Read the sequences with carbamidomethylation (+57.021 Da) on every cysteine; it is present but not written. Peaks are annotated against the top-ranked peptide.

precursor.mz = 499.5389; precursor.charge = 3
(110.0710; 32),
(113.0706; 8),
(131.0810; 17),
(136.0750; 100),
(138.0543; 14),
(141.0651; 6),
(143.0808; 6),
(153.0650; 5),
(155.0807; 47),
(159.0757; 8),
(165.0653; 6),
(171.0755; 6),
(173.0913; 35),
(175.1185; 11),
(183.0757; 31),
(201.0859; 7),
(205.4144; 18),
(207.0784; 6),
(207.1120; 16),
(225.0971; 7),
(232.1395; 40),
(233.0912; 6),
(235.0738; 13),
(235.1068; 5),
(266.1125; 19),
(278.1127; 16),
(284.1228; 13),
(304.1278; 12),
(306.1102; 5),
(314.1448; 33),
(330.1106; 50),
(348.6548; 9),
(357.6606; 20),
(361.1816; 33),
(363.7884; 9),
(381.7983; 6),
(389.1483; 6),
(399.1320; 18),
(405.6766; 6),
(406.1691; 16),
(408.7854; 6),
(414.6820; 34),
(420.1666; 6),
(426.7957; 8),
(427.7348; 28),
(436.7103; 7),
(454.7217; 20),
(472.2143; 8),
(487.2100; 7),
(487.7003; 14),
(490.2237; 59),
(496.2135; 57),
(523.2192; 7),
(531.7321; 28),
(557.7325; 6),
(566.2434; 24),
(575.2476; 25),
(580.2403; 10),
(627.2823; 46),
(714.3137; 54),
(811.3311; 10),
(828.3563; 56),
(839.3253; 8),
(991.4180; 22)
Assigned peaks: 175.1185: y1, 232.1395: y2, 361.1816: y3, 490.2237: y4, 627.2823: y5, 314.1448: y5++, 714.3137: y6, 357.6606: y6++, 828.3563: y7, 414.6820: y7++, 991.4180: y8, 496.2135: y8++, 531.7321: y9++, 575.2476: y10++, 201.0859: b2, 472.2143: y4-H2O, 348.6548: y6-H2O++, 811.3311: y7-NH3, 405.6766: y7-H2O++, 406.1691: y7-NH3++, 487.2100: y8-H2O++, 487.7003: y8-NH3++, 523.2192: y9-NH3++, 566.2434: y10-H2O++, 183.0757: b2-H2O, 284.1228: b3-CH4SO, 330.1106: b3-H2O, 173.0913: a2, 131.0810: internal SA-CO, 141.0651: internal SA-H2O, 159.0757: internal SA, 207.0784: internal M(ox)S-CO, 207.1120: internal AY-CO, 225.0971: internal SH, 235.0738: internal M(ox)S, 235.1068: internal AY, 278.1127: internal YN, 306.1102: internal AM(ox)S, 110.0710: immonium H, 136.0750: immonium Y
Rank 1: EAM(ox)SAYNSHEEGR - near certain, 99%
Mods: oxidation on M3 | Monoisotopic mass: 1495.5998 Da | Precursor mass error: -3.3 ppm | Intensity explained: 78% | Backbone bonds with an ion: 11 of 12 | Species: Mus musculus | Observed mass: 1495.595 Da

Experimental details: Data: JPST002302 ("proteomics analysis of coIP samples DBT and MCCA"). Biological source: Mus musculus. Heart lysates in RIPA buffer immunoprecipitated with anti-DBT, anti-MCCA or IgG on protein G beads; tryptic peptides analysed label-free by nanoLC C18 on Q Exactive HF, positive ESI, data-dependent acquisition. Experimental condition: treatment: anti-DBT antibody pull-down. Digestion of the proteins employed trypsin. Dissociation method: HCD.